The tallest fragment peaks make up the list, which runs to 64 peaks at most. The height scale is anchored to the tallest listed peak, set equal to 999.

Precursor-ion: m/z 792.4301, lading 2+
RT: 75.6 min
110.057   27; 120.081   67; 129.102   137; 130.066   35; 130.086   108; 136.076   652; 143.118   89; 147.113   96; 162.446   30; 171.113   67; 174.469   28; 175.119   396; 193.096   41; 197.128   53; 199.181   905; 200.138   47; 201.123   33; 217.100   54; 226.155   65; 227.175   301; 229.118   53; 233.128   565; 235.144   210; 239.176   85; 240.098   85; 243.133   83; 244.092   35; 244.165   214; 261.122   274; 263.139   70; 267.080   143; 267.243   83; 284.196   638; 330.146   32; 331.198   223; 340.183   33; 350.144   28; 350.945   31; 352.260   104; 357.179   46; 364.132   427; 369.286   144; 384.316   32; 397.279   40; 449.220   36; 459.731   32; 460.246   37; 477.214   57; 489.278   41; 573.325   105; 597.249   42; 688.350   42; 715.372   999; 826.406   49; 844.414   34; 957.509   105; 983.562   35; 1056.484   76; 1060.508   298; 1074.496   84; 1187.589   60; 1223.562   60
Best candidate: IIGLLEQEDIESPK
Match confidence: 99%
Monoisotopic mass: 1582.8454 Da; Matched intensity: 36%; Protein: Septum site-determining protein MinD (minD, A0A0B6A7D0); Location: 155-168; Precursor neutral mass: 1582.846 Da; Order not fixed by the main ion series: E6-E8, I10-E11
Interpreted peaks: y1-H2O at 129.102, y1-NH3 at 130.086, y1 at 147.113, a2 at 199.181, y2-H2O at 226.155, b2 at 227.175, y2 at 244.165, b3 at 284.196, y3 at 331.198, a4 at 369.286, b4 at 397.279, y5 at 573.325, y6 at 688.350, y9-H2O at 1056.484, y9 at 1074.496, y10 at 1187.589

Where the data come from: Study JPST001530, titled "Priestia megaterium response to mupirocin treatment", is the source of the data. The biological source of the sample is Priestia megaterium NBRC 15308 = ATCC 14581. Recorded for this sample: strain: NBRC 15308 (ATCC 14581). The proteins were cleaved with trypsin. The instrument was Q Exactive.